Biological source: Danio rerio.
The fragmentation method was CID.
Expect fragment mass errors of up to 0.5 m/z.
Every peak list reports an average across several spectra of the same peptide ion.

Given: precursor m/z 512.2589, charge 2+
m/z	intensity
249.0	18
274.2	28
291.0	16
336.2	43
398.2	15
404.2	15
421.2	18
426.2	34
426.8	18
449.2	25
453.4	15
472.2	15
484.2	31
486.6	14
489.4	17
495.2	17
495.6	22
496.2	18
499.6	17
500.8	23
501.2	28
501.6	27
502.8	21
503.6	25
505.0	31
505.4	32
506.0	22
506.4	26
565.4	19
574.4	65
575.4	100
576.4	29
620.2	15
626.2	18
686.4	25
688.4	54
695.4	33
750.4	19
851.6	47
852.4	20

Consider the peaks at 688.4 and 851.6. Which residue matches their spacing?
Between the peaks lies a gap of 163.2, matching tyrosine (Y), for which the residue mass is 163.1.

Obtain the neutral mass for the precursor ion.
1022.503 Da, from (m/z − 1.00728) × 2.

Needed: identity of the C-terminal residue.
Arginine, i.e. R.

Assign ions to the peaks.
y2 274.2; y5 575.4; y6 688.4; y7 851.6; y7++ 426.2; b3 336.2; b4 449.2; b7 750.4; precursor-H2O++ 503.6; y5 M+1 576.4; y7 M+1 852.4

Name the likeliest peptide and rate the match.
TAYIGEDVR, 99%

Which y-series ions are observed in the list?
y2, y5, y6 and y7.

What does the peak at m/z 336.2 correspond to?
It is b3 at m/z 336.2: the first 3 residues (TAY), charge 1+.